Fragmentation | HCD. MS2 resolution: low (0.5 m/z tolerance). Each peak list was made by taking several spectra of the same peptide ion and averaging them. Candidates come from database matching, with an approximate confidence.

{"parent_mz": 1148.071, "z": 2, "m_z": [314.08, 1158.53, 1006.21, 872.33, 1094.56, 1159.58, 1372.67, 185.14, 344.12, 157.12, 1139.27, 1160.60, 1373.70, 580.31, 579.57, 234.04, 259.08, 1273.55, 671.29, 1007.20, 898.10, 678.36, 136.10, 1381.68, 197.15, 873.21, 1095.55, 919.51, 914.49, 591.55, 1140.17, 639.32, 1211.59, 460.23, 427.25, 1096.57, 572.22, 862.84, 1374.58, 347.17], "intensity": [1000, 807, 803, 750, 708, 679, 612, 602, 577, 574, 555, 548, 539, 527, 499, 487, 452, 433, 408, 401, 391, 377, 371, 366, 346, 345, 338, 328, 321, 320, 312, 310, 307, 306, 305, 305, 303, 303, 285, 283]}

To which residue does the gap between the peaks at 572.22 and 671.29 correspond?
The gap is 99.07, which matches valine (V), residue mass 99.07.

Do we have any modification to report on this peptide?
Nope.

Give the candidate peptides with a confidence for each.
GSNIEAVQDGLDKESYELLSK (confidence 0.99)

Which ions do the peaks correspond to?
136.10 [Y immonium], 234.04 [y2], 259.08 [b3], 347.17 [y3], 460.23 [y4], 572.22 [b6], 671.29 [b7], 898.10 [y16++], 914.49 [b9], 1139.27 [p-H2O++], 1211.59 [y10], 1381.68 [y12]